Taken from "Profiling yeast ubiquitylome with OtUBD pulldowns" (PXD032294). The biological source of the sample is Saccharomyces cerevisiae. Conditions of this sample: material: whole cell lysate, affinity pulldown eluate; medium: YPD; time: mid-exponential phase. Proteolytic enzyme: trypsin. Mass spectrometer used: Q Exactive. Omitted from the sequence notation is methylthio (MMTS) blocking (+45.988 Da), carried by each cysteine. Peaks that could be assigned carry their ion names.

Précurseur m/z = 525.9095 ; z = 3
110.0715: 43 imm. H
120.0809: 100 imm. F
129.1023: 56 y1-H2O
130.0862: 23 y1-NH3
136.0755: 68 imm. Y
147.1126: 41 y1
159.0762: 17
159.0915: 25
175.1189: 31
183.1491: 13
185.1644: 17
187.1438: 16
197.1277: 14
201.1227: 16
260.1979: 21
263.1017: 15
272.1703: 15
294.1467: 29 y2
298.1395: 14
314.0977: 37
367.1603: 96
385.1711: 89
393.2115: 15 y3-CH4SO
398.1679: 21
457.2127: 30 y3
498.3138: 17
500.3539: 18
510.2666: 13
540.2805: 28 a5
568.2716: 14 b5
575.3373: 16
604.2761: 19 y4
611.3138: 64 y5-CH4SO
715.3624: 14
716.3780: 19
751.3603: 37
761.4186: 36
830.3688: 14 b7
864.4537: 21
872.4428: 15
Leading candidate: TTDHLFDAAFYM(ox)K, high, 99%
Molecular formula: C72H102N16O22S; Calculated monoisotopic mass: 1574.7075 Da; Error: -0.5 ppm; Backbone bonds with an ion: 6 of 12; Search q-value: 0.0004; From protein: DNA-directed RNA polymerase III subunit RPC1 (RPO31, P04051); Protein positions: 1392-1404